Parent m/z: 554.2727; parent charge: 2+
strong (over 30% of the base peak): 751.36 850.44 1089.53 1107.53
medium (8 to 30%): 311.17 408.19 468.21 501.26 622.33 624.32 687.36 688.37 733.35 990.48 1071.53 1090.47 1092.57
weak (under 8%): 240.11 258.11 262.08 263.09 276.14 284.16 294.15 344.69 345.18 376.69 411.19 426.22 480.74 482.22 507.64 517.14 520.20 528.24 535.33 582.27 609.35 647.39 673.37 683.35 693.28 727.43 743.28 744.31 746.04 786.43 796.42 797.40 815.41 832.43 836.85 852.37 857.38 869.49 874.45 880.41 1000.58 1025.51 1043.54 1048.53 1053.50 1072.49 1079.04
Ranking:
#1 EQVEK(hib)NM(ox)K 0.90
PTMs: hydroxyisobutyrylation on K5 and oxidation on M7
Elemental formula: C45H78N12O18S
Explained intensity: 54%
Bonds covered: 5 of 7
From protein: Splicing factor, proline- and glutamine-rich (Sfpq, Q8VIJ6)
Ion assignments: 258.11 -> b2; 276.14 -> y2-18; 294.15 -> y2; 408.19 -> y3; 468.21 -> b4-18; 480.74 -> y7-18^2; 622.33 -> y4; 733.35 -> y5-18; 751.36 -> y5; 786.43 -> y6-64; 832.43 -> y6-18; 850.44 -> y6; 1107.53 -> parent

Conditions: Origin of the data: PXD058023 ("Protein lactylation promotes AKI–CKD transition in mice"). The sample material stems from Mus musculus. Kidney tissue ground in liquid nitrogen and lysed in 8 M urea with deacetylase inhibitors (NAM, TSA). Proteins reduced with DTT, alkylated with iodoacetamide and digested with trypsin. Lactyl-lysine peptides enriched, analysed by LC-MS/MS on a timsTOF Pro. Proteins were digested with trypsin. Instrument of acquisition: timsTOF Pro. The peak lists were processed by MaxQuant, which moves fragments of known charge to their 1+ m/z.